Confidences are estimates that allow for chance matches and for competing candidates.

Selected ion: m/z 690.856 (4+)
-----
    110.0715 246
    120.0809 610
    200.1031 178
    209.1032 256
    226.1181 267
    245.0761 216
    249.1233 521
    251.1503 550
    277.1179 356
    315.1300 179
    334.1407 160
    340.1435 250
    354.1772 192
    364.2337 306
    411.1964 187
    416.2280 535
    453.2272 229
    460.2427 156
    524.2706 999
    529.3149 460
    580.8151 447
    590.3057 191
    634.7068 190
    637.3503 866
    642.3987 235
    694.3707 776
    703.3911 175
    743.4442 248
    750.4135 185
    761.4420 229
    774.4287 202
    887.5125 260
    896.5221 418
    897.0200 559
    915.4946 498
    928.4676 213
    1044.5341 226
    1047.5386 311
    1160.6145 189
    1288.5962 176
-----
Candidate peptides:
* AHMLALGPQQLLAQDEEGDTLLHLF, probability 99%
Modified residues: none | Elemental formula: C123H194N32O38S | Calculated monoisotopic mass: 2759.3953 Da | Share of listed intensity explained: 73% | Protein match: NF-kappa-B inhibitor delta (NFKBID, Q8NI38) | Location: 32-56 | Precursor neutral mass: 2759.395 Da
Fragment assignments: b5 at 524.2706, b6 at 637.3503, b7 at 694.3707, imm. F at 120.0809, internal LH at 251.1503, y3 at 416.2280, y8 at 915.4946, y4 at 529.3149, b11^2 at 580.8151, b10 at 1047.5386, internal LLH at 364.2337, internal PQ at 226.1181, b2 at 209.1032, b3 at 340.1435, y6 at 743.4442, imm. H at 110.0715, y5 at 642.3987, b4 at 453.2272, y9 at 1044.5341, internal DE at 245.0761, internal PQQ at 354.1772, b11 at 1160.6145, internal GPQQ at 411.1964, internal AQD at 315.1300, internal AQ at 200.1031, y11 at 1288.5962, b9^2 at 460.2427

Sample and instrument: The sample originates from Homo sapiens. The technique used to fragment the peptides was HCD.